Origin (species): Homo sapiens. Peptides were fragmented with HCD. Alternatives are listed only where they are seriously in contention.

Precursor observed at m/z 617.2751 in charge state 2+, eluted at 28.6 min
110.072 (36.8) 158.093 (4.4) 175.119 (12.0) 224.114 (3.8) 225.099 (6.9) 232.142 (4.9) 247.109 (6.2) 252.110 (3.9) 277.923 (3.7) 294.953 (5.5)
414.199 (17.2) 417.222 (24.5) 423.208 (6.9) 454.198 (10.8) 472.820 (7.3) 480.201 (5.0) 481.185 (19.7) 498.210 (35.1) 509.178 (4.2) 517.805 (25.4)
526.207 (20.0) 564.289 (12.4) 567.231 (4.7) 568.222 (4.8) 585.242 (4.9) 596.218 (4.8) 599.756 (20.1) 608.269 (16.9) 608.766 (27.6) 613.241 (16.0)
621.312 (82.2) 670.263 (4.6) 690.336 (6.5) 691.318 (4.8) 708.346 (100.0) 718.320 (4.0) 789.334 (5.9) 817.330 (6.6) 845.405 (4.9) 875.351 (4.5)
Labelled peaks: 175.119: y1 +R | 232.142: y2 +G | 417.222: y4 +GQ | 564.289: y5 +F | 621.312: y6 +G | 708.346: y7 +S | 845.405: y8 +H | 423.208: y8++ | 526.207: b4 | 613.241: b5 +S | 670.263: b6 +G | 817.330: b7 +F | 158.093: y1-NH3 | 690.336: y7-H2O | 691.318: y7-NH3 | 414.199: y8-H2O++ | 509.178: b4-NH3 | 596.218: b5-NH3 | 247.109: a2 | 498.210: a4 | 585.242: a5 | 789.334: a7 | 608.269: prec-H2O++ | 608.766: prec-NH3++ | 224.114: internal NH-CO | 225.099: internal HS | 252.110: internal NH | 110.072: imm. H
Assignment: [Gln->pyro-Glu]-QYNHSGFGQGR [very high]
Elemental formula: C53H72N18O17 | Monoisotopic mass: 1232.5323 Da | Share of listed intensity explained: 81% | Source protein: Protein FAM98A (FAM98A, Q8NCA5) | Position in protein: 504-514 | Precursor neutral mass: 1232.536 Da | Order not fixed by the main ion series: Q1-N3, G8-Q9